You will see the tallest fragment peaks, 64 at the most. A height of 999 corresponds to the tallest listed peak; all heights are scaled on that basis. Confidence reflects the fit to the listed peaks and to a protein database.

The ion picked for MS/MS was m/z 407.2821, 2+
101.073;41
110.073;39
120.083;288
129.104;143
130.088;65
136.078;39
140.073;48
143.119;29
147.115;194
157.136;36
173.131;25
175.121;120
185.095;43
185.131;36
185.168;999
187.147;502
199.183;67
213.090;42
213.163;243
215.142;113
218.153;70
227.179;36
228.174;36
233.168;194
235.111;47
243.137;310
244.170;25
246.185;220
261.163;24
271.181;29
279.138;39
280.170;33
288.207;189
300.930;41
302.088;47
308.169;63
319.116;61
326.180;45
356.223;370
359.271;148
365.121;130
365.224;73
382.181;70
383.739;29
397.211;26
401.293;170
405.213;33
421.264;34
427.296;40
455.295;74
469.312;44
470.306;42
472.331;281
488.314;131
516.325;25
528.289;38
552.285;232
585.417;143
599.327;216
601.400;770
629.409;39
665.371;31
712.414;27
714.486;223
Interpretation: VIIEIVK
Conf.: possible, 60%
Lower-ranked matches: VIIELVK [unlikely, 35%]
Assigned peaks for the first candidate:
147.115: y1
246.185: y2
359.271: y3
488.314: y4
601.400: y5
714.486: y6
213.163: b2
455.295: b4
129.104: y1-H2O
130.088: y1-NH3
228.174: y2-H2O
470.306: y4-H2O
185.168: a2
427.296: a4
356.223: internal IIE
469.312: internal IIEI

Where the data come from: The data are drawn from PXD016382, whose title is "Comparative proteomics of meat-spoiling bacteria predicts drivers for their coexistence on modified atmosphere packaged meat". Sample details: material: bacterial cells; medium: meat simulation medium; time: exponential growth phase. Digestion protease: trypsin. Acquired on Q Exactive HF-X with HCD.